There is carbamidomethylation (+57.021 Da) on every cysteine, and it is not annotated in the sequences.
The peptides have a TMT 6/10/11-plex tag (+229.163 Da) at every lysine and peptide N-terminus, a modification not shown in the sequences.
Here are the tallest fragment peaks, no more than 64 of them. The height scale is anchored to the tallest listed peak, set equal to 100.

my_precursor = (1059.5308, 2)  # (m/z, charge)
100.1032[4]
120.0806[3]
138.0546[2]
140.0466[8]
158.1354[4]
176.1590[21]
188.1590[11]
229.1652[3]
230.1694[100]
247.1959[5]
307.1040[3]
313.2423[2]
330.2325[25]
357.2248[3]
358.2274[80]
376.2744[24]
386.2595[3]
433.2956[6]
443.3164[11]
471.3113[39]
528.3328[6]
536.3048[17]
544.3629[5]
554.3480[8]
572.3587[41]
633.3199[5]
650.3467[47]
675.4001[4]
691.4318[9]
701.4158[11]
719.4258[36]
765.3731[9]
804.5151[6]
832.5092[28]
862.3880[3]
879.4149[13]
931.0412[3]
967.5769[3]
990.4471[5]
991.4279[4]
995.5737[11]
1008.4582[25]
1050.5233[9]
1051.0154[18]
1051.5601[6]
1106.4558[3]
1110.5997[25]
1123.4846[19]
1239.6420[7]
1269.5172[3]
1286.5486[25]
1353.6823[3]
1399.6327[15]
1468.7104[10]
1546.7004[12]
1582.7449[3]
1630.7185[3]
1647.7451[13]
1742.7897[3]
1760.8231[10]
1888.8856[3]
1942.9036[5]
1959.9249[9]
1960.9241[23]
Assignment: QLTFLYDENDNCK
Est. probability: 99%
Modifications: only the fixed ones
Calculated mass: 2117.0505 Da
Share of listed intensity explained: 85%
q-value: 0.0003
From protein: Obscurin (obscurin, I2G9D9)
Observed mass: 2117.047 Da
Ions assigned:
- 120.0806: F immonium
- 230.1694: intact tag
- 330.2325: a1
- 358.2274: b1
- 376.2744: y1
- 443.3164: a2
- 471.3113: b2
- 536.3048: y2
- 544.3629: a3
- 554.3480: b3-H2O
- 572.3587: b3
- 633.3199: y3-NH3
- 650.3467: y3
- 691.4318: a4
- 701.4158: b4-H2O
- 719.4258: b4
- 765.3731: y4
- 804.5151: a5
- 832.5092: b5
- 862.3880: y5-NH3
- 879.4149: y5
- 967.5769: a6
- 990.4471: y6-H2O
- 991.4279: y6-NH3
- 995.5737: b6
- 1008.4582: y6
- 1050.5233: prec-H2O^2+
- 1051.0154: prec-NH3^2+
- 1106.4558: y7-NH3
- 1110.5997: b7
- 1123.4846: y7
- 1239.6420: b8
- 1269.5172: y8-NH3
- 1286.5486: y8
- 1353.6823: b9
- 1399.6327: y9
- 1468.7104: b10
- 1546.7004: y10
- 1582.7449: b11
- 1630.7185: y11-NH3
- 1647.7451: y11
- 1742.7897: b12
- 1760.8231: y12

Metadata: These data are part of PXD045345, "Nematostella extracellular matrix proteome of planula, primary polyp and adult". Sample source (organism): Nematostella vectensis. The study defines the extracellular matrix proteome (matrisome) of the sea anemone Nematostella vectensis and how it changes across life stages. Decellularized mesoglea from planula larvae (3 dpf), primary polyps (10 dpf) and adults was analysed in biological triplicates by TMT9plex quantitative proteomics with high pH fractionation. Experimental condition: material: decellularized mesoglea (extracellular matrix). The sample was digested using trypsin. The mass spectrometer used for acquisition was Q Exactive.